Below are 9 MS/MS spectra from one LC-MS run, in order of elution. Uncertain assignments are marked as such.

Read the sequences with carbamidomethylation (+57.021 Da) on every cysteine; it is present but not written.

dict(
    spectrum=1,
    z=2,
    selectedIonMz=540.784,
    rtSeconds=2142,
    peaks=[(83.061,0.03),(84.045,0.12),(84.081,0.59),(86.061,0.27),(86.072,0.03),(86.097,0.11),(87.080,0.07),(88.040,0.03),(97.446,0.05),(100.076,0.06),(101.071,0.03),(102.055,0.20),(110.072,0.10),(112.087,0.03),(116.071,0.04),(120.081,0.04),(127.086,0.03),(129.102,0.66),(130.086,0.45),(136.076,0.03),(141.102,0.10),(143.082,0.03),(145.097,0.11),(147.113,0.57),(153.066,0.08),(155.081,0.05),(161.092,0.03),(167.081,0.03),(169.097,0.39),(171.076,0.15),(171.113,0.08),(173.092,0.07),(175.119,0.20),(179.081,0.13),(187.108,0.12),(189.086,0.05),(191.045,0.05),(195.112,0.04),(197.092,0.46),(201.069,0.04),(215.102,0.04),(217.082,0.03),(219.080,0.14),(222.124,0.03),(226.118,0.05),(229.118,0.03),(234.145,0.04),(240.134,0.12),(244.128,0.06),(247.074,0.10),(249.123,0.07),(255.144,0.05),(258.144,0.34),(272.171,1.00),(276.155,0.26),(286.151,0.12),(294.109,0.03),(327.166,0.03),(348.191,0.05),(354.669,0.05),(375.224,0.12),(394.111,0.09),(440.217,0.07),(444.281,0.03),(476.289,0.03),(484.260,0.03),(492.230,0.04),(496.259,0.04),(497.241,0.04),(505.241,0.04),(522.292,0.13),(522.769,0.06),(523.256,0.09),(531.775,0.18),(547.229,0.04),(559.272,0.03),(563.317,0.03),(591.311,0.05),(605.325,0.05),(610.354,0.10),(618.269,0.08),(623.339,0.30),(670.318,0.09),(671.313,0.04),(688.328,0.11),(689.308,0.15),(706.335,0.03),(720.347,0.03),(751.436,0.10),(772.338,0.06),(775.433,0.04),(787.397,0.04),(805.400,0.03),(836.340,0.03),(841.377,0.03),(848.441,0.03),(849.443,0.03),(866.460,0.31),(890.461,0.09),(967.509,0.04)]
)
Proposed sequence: [+42.0106]-ATDKTFVEK - 0.90
Bond coverage: 8 of 8 | Protein: Myosin-10 (Myh10, Q61879) | Location: 544-552 | Neutral mass: 1079.553 Da
Fragment matches: 84.045 imm E-H2O, 84.081 imm K-NH3, 86.061 a1, 88.040 imm D, 102.055 imm E, 120.081 imm F, 129.102 y1-H2O, 130.086 y1-NH3, 147.113 y1, 187.108 a2, 197.092 b2-H2O, 215.102 b2, 258.144 y2-H2O, 276.155 y2, 348.191 internal TFV, 375.224 y3, 440.217 b4-H2O, 476.289 internal KTFV, 484.260 y8++, 522.292 y4, 531.775 p-H2O++, 559.272 b5, 605.325 y5-H2O, 623.339 y5, 688.328 b6-H2O, 689.308 b6-NH3, 706.335 b6, 751.436 y6, 787.397 b7-H2O, 866.460 y7, 967.509 y8

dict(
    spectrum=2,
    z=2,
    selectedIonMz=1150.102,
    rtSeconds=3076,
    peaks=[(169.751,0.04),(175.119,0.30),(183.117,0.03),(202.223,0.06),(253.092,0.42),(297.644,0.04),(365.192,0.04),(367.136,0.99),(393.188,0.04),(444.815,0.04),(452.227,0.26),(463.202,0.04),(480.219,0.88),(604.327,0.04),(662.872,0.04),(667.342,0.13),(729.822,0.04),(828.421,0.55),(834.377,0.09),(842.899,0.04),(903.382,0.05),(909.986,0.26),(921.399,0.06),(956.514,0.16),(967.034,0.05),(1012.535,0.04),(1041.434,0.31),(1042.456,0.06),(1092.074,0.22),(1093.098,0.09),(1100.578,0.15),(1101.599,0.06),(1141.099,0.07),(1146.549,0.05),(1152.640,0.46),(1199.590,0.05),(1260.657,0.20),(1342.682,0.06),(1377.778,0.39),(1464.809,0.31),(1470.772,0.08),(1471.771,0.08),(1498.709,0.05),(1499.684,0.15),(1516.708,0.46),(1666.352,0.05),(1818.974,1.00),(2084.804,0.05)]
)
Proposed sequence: DHNIPQESPKPVKPQGELER picked at isotope +1 - 0.99
Bond coverage: 10 of 19 | Protein: Myosin-10 (Myh10, Q5SV64) | Location: 207-226 | Neutral mass: 2298.189 Da (M+1 peak)
Fragment matches: 175.119 y1, 253.092 b2, 365.192 internal HNI, 367.136 b3, 452.227 a4, 463.202 b4-NH3, 480.219 b4, 667.342 internal PQESPK, 828.421 y7, 834.377 b7, 903.382 b8-H2O, 909.986 y16++, 921.399 b8, 956.514 y8, 1092.074 y19++, 1141.099 p-NH3++, 1146.549 b10, 1152.640 y10, 1342.682 b12, 1377.778 y12, 1464.809 y13, 1470.772 b13, 1471.771 b13 iso1, 1818.974 y16

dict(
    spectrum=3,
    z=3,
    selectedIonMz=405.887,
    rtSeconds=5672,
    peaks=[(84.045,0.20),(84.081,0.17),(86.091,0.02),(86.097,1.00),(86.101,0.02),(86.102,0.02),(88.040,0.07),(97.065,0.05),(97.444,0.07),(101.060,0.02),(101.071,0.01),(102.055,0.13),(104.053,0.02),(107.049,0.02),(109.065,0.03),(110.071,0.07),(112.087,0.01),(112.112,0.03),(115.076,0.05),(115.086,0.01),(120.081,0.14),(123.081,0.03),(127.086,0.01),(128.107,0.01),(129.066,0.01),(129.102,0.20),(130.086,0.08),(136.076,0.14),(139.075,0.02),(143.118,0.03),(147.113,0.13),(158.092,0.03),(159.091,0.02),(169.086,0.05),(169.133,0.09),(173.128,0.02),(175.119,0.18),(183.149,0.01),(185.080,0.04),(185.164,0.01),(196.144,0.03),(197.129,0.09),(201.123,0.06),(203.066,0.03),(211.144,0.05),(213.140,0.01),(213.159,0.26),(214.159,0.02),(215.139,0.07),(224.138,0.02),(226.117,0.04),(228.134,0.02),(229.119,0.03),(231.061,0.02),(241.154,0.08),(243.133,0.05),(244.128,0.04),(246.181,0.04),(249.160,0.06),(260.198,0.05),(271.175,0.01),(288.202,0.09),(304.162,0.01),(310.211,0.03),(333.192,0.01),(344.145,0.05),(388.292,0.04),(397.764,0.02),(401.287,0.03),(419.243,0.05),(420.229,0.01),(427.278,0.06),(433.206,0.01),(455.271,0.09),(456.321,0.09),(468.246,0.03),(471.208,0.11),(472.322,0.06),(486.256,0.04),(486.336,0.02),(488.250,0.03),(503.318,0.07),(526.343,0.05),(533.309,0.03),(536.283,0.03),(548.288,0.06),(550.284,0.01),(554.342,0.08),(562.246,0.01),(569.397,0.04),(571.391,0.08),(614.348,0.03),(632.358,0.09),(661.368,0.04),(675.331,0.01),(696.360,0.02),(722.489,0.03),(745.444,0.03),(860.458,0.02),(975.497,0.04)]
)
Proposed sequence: [+26.0157]-TIDDLEDKLK - 0.80; or anything else - 0.20
Neutral mass: 1214.639 Da
Fragment matches: 84.045 imm E-H2O, 84.081 imm K-NH3, 86.097 imm L/I, 88.040 imm D, 102.055 imm E, 129.102 y1-H2O, 130.086 y1-NH3, 147.113 y1, 213.159 a2, 241.154 b2, 260.198 y2, 344.145 internal IDD, 388.292 y3, 471.208 b4, 486.256 internal LEDK, 488.250 y8++, 503.318 y4, 536.283 y9-NH3++, 614.348 y5-H2O, 632.358 y5, 745.444 y6, 975.497 y8

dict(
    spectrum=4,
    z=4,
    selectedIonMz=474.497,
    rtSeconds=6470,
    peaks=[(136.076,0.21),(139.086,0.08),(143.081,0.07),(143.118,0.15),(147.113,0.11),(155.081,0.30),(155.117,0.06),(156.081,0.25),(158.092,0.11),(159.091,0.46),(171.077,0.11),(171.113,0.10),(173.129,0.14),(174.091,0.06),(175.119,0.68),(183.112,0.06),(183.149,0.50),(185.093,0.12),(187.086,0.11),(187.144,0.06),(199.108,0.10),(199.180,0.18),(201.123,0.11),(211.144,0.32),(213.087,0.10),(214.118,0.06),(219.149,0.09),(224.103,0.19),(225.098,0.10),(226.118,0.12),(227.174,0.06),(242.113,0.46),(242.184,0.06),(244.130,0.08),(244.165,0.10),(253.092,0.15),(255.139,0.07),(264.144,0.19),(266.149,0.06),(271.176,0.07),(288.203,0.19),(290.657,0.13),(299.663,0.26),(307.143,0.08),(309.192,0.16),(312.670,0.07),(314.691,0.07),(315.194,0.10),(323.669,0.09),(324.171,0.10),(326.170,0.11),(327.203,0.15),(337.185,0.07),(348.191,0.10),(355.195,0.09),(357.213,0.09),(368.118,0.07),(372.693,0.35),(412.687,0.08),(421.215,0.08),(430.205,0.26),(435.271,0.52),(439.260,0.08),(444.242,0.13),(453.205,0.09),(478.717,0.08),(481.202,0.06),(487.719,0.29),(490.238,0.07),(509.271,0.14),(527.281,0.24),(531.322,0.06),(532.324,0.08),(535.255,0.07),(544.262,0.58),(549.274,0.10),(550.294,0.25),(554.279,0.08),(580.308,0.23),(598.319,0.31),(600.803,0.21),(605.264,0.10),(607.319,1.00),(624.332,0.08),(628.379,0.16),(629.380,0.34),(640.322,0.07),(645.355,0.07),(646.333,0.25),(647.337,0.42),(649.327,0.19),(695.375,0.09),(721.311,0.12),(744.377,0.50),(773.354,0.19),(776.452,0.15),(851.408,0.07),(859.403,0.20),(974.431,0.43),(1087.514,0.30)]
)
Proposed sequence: [+26.0157]-AGSLKDPLLDDHGDFIR - 0.80; or anything else - 0.20
Neutral mass: 1893.959 Da
Fragment matches: 155.081 b2, 158.092 y1-NH3, 173.129 internal SL-CO, 175.119 y1, 183.112 internal SL-H2O, 183.149 internal PL-CO, 185.093 internal DP-CO, 199.180 internal LL-CO, 201.123 internal SL, 211.144 internal PL, 213.087 internal DP, 214.118 a3, 224.103 b3-H2O, 225.098 internal DH-CO, 227.174 internal LL, 242.113 b3, 242.184 internal LK, 244.130 internal KD, 253.092 internal DH, 271.176 y2-NH3, 288.203 y2, 290.657 b6-H2O++, 299.663 b6++, 326.170 internal DPL, 327.203 a4, 337.185 b4-H2O, 348.191 b7++, 355.195 b4, 357.213 internal LKD, 368.118 internal DDH, 372.693 y6++, 430.205 y7++, 435.271 y3, 444.242 internal SLKD, 478.717 y8-H2O++, 481.202 internal LDDH, 487.719 y8++, 535.255 y9-H2O++, 544.262 y9++, 550.294 y4, 554.279 internal PLLDD, 580.308 b6-H2O, 598.319 b6, 600.803 y10++, 607.319 y5, 640.322 y11-H2O++, 649.327 y11++, 695.375 b7, 744.377 y6, 859.403 y7, 974.431 y8, 1087.514 y9

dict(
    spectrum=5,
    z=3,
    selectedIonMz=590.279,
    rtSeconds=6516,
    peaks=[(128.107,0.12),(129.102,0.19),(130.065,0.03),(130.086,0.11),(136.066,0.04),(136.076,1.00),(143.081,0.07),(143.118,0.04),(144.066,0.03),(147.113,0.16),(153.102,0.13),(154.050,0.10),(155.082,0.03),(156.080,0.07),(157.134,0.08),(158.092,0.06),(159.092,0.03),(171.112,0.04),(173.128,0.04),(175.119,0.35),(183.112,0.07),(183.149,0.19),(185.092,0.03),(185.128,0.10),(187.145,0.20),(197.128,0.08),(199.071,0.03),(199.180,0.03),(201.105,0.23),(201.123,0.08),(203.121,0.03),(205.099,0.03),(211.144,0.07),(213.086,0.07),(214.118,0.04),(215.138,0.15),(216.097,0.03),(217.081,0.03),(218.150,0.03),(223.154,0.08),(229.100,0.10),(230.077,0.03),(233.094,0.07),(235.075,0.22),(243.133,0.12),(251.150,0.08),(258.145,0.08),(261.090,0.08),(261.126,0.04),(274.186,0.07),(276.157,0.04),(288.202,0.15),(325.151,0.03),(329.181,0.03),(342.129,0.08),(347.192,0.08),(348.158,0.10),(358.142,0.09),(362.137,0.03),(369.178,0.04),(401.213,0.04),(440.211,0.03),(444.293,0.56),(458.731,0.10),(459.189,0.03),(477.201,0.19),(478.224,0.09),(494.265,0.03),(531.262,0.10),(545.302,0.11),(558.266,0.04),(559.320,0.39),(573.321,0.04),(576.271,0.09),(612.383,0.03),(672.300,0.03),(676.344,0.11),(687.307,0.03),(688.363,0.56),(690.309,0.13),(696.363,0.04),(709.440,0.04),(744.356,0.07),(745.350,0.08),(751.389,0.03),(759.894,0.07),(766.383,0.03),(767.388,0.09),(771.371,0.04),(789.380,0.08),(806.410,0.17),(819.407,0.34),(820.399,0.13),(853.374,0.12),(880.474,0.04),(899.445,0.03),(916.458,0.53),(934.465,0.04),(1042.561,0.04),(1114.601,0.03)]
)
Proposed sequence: SM[+15.9949]LEVNYPMEN[+0.9840]GIVR - 0.99
Bond coverage: 12 of 14 | Neutral mass: 1767.815 Da
Fragment matches: 136.076 imm Y, 143.118 internal GI-CO, 158.092 y1-NH3, 171.112 internal GI, 175.119 y1, 201.105 internal PM-CO, 214.118 internal VN, 215.138 internal LE-CO, 229.100 internal PM, 233.094 internal ME-CO, 235.075 b2, 243.133 internal LE, 261.090 internal ME, 261.126 internal M[+15.9949]L, 274.186 y2, 348.158 b3, 358.142 internal PME, 444.293 y4, 458.731 y8++, 459.189 b4-H2O, 477.201 b4, 531.262 y9-H2O++, 559.320 y5, 576.271 b5, 672.300 b6-H2O, 688.363 y6, 690.309 b6, 789.380 b7-CH4SO, 819.407 y7, 853.374 b7, 916.458 y8

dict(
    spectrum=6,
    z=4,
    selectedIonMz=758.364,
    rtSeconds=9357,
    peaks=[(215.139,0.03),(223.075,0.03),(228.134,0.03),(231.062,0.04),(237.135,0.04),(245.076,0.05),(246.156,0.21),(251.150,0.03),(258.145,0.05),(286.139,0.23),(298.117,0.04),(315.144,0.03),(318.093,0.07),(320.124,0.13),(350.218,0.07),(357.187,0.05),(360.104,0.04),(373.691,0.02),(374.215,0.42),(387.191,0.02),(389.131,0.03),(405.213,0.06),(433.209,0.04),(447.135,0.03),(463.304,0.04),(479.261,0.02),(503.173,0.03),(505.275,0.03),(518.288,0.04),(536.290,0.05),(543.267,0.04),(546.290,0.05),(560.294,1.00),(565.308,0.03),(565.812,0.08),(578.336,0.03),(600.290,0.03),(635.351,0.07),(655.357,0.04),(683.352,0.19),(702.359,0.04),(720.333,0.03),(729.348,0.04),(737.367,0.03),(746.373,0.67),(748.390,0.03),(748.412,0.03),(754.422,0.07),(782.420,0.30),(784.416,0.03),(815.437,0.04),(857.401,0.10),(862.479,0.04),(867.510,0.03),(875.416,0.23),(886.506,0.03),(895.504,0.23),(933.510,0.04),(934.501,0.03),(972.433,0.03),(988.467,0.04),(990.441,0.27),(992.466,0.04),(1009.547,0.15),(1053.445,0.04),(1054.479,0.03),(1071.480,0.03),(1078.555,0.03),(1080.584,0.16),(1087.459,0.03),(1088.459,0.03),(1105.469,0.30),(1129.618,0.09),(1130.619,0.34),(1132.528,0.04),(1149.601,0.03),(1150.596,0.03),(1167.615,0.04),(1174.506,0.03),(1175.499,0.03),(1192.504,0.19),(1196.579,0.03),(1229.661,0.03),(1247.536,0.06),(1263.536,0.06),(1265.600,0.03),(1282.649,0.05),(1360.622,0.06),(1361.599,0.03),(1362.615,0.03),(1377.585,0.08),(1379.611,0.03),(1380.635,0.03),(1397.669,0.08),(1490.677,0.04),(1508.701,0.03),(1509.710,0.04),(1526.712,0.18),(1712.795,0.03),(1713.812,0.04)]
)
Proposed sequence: DRFTAESYTVLGDTLIDGGEHYWEVR picked at isotope +1 - 0.55; or anything else - 0.45
Neutral mass: 3029.427 Da (M+1 peak)
Fragment matches: 720.333 b6, 737.367 y12++, 1053.445 b9-H2O, 1071.480 b9, 1132.528 y9, 1247.536 y10, 1265.600 b11-H2O, 1360.622 y11

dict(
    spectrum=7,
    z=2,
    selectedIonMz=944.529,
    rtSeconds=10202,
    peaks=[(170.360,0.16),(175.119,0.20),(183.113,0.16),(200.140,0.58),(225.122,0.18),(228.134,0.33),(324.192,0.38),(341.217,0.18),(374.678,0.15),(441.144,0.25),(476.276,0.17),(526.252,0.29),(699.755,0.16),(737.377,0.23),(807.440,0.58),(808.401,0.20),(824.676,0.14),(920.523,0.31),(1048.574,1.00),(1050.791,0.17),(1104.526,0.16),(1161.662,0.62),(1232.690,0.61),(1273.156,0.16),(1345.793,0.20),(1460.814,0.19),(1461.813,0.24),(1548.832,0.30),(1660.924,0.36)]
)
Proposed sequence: QVLSDLAIQIYQQ[+0.9840]LVR - 0.50; or QVLSDLAIQIYQ[+0.9840]QLVR - 0.45
Protein: Unconventional myosin-Va (Myo5a, Q99104) | Location: 1598-1613 | Neutral mass: 1887.043 Da
Fragment matches, taking the likeliest candidate: 175.119 y1, 200.140 a2, 228.134 b2, 324.192 b3-NH3, 341.217 b3, 526.252 b5-NH3, 807.440 y6, 920.523 y7, 1048.574 y8, 1161.662 y9, 1232.690 y10, 1345.793 y11, 1460.814 y12, 1461.813 y12 iso1, 1660.924 y14

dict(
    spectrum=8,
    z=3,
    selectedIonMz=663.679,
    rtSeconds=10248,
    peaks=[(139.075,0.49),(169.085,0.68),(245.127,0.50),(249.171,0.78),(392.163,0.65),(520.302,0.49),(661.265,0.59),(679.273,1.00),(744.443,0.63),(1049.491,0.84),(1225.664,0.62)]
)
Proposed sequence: [+26.0157]-AFM[+15.9949]TADLPNELIELLEK - 0.40; or anything else - 0.60
Neutral mass: 1988.015 Da
Fragment matches: 245.127 b2, 392.163 b3, 661.265 b6-H2O, 679.273 b6, 744.443 y6

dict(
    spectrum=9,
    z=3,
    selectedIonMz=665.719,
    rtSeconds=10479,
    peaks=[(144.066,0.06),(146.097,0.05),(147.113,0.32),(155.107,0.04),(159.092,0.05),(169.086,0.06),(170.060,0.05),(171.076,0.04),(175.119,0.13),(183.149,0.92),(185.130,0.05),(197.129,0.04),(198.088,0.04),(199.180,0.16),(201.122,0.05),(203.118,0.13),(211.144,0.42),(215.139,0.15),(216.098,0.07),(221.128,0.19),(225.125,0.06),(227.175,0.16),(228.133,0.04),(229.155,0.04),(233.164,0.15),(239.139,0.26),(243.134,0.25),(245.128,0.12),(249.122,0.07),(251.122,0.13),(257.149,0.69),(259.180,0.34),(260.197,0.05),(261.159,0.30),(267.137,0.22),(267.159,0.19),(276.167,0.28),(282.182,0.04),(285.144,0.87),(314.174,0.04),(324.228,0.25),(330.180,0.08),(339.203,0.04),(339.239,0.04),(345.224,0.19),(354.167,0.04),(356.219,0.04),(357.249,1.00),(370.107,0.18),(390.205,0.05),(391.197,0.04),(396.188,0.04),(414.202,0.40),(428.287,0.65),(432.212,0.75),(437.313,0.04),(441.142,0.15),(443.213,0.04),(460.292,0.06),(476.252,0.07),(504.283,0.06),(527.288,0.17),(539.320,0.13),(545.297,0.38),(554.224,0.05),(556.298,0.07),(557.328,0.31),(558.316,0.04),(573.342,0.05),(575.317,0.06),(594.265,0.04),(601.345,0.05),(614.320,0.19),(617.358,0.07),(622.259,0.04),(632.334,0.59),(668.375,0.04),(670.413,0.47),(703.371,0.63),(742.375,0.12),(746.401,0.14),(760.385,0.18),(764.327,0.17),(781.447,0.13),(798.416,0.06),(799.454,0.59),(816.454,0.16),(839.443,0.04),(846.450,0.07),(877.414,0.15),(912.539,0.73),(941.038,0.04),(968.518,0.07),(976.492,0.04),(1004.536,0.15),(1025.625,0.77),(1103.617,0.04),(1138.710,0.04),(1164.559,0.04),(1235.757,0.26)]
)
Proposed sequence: [+42.0106]-EIFLSQPILLELEAPLK - 0.80; or anything else - 0.20
Neutral mass: 1994.135 Da
Fragment matches: 144.066 a1, 147.113 y1, 183.149 internal PI-CO, 198.088 internal SQ-H2O, 199.180 internal IL-CO, 201.122 internal LS, 211.144 internal PI, 215.139 internal LE-CO, 216.098 internal SQ, 225.125 internal LE-H2O, 227.175 internal IL, 233.164 internal IF-CO, 243.134 internal LE, 257.149 a2, 260.197 y2, 261.159 internal IF, 267.137 b2-H2O, 282.182 internal APL, 285.144 b2, 324.228 internal PIL, 339.203 internal QPI, 339.239 y3-H2O, 356.219 internal LLE, 357.249 y3, 414.202 b3-H2O, 428.287 y4, 432.212 b3, 437.313 internal PILL, 443.213 internal ELEA, 476.252 internal FLSQ, 527.288 b4-H2O, 539.320 y5-H2O, 545.297 b4, 557.328 y5, 614.320 b5-H2O, 632.334 b5, 670.413 y6, 742.375 b6-H2O, 760.385 b6, 781.447 y7-H2O, 799.454 y7, 912.539 y8, 1025.625 y9, 1138.710 y10, 1235.757 y11

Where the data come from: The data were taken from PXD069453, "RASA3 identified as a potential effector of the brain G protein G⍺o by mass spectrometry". The sample is from Mus musculus. The study asks whether activated Gαo directly binds effector proteins in the brain. Gαo complexes were immunopurified from mouse brain lysates pretreated with GDP or GTPγS, with control IgG immunoprecipitations as negative controls, in triplicate, and analysed by LC-MS/MS to find proteins enriched with active Gαo. Experimental condition: material: whole brain lysate immunoprecipitate; treatment: control IgG IP; extract: gel plug in-gel tryptic digest. Protein cleavage by trypsin. Instrument: Q Exactive Plus; fragmentation: HCD.